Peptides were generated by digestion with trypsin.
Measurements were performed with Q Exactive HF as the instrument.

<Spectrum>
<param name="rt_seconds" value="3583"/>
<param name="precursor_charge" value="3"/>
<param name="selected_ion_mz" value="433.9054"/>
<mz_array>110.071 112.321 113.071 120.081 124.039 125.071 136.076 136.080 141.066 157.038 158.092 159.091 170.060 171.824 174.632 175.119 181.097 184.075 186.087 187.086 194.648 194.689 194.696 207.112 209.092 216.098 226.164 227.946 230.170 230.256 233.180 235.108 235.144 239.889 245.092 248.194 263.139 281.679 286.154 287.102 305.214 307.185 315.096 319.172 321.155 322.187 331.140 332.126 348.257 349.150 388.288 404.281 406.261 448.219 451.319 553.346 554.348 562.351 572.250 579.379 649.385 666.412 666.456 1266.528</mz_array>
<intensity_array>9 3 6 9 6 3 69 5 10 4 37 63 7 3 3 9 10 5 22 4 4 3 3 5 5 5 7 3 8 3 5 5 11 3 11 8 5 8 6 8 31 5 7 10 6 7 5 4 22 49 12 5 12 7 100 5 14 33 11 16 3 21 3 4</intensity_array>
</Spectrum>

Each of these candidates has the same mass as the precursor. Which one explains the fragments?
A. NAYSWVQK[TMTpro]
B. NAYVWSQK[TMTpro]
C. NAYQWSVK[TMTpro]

B
How many b and y ions match? 5 for A, 7 for B and 4 for C.

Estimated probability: 99%
Assigned peaks: {"451.32": "y1+", "226.16": "y1++", "579.38": "y2+", "666.41": "y3+", "186.09": "b2+", "349.15": "b3+", "448.22": "b4+", "562.35": "y2-NH3+", "281.68": "y2-NH3++", "649.39": "y3-NH3+", "331.14": "b3-H2O+", "332.13": "b3-NH3+", "158.09": "a2+", "321.16": "a3+", "207.11": "int AY-CO", "216.10": "int SQ", "235.11": "int AY", "235.14": "int YV-CO", "263.14": "int YV", "286.15": "int VW", "136.08": "imm(Y)", "159.09": "imm(W)", "305.21": "tag ion"}